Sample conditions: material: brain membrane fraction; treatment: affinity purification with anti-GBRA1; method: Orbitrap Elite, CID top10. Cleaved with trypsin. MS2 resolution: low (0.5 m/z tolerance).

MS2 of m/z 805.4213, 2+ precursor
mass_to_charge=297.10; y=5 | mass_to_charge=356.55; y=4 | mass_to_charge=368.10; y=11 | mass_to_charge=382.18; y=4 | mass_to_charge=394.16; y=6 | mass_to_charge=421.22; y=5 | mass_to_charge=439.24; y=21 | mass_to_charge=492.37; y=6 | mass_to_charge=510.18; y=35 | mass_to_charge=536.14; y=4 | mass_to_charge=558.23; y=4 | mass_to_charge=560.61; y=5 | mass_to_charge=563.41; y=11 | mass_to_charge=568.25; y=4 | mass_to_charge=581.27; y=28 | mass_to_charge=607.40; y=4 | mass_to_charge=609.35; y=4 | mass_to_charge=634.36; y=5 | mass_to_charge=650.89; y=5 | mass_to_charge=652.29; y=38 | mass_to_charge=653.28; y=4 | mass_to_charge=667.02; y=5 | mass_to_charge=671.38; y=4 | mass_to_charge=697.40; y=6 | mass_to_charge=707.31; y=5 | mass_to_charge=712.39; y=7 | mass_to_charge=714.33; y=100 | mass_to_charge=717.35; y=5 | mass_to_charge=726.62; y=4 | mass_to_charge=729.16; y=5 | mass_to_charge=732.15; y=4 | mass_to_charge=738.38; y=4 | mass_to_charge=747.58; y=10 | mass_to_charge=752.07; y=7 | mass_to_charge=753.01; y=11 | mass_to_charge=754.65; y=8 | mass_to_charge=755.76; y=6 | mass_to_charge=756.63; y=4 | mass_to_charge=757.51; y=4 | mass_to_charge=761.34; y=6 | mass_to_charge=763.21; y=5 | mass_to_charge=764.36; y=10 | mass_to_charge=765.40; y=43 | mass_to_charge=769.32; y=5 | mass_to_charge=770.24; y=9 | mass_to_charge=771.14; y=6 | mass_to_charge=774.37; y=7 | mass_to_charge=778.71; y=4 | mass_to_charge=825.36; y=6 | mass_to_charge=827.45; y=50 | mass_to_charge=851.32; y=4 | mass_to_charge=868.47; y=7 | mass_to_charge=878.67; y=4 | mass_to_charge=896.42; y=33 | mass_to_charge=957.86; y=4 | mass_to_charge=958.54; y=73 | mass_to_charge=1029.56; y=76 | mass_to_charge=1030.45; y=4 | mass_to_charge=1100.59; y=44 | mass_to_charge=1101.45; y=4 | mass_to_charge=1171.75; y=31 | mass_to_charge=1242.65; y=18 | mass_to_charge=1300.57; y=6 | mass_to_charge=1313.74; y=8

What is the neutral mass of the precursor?
Evaluating 2 × (m/z − 1.00728) gives 1608.828 Da.

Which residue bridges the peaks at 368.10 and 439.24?
Difference 71.14, in line with alanine (A) (residue mass 71.04).

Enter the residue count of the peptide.
The peptide has 18 residues.

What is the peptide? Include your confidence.
PGAAAAAAAMLPAQEAAK
Probability correct: 99%

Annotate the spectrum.
297.10: b(4), 368.10: b(5), 421.22: b(6)-18, 439.24: b(6), 492.37: b(7)-18, 510.18: b(7), 563.41: b(8)-18, 581.27: b(8), 634.36: b(9)-18, 652.29: b(9), 653.28: b(9) 13C, 697.40: y(7)-17, 714.33: y(7), 765.40: b(10)-18, 827.45: y(8), 868.47: a(11), 896.42: b(11), 958.54: y(9), 1029.56: y(10), 1030.45: y(10) 13C, 1100.59: y(11), 1101.45: y(11) 13C, 1171.75: y(12), 1242.65: y(13), 1313.74: y(14)

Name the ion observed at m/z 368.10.
What appears at m/z 368.10 is b(5), namely the first 5 residues (PGAAA), charge 1+.